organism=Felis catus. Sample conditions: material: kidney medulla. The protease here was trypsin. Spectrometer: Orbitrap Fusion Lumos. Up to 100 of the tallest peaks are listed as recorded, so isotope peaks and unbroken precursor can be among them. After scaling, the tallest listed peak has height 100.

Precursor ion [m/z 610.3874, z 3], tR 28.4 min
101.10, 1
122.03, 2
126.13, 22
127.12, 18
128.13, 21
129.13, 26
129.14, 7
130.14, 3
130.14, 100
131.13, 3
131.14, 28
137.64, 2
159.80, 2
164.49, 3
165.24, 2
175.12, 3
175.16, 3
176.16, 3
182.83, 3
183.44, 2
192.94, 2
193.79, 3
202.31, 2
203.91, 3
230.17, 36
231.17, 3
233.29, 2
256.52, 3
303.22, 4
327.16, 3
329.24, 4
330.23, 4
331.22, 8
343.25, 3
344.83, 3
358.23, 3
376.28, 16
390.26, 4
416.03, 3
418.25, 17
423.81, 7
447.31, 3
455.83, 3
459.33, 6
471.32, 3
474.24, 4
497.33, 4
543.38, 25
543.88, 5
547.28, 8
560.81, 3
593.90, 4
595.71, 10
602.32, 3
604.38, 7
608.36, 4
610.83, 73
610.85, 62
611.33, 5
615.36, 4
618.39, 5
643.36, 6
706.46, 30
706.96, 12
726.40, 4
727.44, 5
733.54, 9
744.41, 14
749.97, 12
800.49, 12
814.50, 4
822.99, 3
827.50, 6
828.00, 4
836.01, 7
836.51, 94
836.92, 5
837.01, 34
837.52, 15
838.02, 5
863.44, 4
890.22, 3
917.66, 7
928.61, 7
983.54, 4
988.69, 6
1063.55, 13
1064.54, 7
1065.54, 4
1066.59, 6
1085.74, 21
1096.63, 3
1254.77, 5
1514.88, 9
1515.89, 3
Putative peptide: [TMT6plex]-TSPGATPAAIK[TMT6plex]K[TMT6plex], probability 0.99
PTMs: a TMT 6/10/11-plex tag on the N-terminus, a TMT 6/10/11-plex tag on K11 and a TMT 6/10/11-plex tag on K12; Formula: C74[13C]12H148N17[15N]3O22; Theoretical neutral mass: 1828.1391 Da; Explained intensity: 50%; Backbone bonds with an ion: 9 of 11; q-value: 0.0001; Precursor neutral mass: 1828.140 Da
Labelled peaks: 126.13 (reporter), 127.12 (reporter), 128.13 (reporter), 129.13 (reporter), 129.14 (reporter), 130.14 (reporter), 130.14 (reporter), 131.13 (reporter), 131.14 (reporter), 230.17 (tag ion), 231.17 (tag ion isotope), 303.22 (a1), 327.16 (internal-PGAT), 331.22 (b1), 376.28 (y1), 390.26 (a2), 418.25 (b2), 423.81 (y3(2+)), 459.33 (y4(2+)), 543.38 (y6(2+)), 543.88 (y6(2+) isotope), 593.90 (y7(2+)), 604.38 (parent-H2O(3+)), 615.36 (a5), 643.36 (b5), 706.46 (y10(2+)), 706.96 (y10(2+) isotope), 726.40 (b6-H2O), 727.44 (b11(2+)), 733.54 (y2), 744.41 (b6), 749.97 (y11(2+)), 917.66 (y4), 983.54 (b9), 988.69 (y5), 1085.74 (y6), 1096.63 (b10)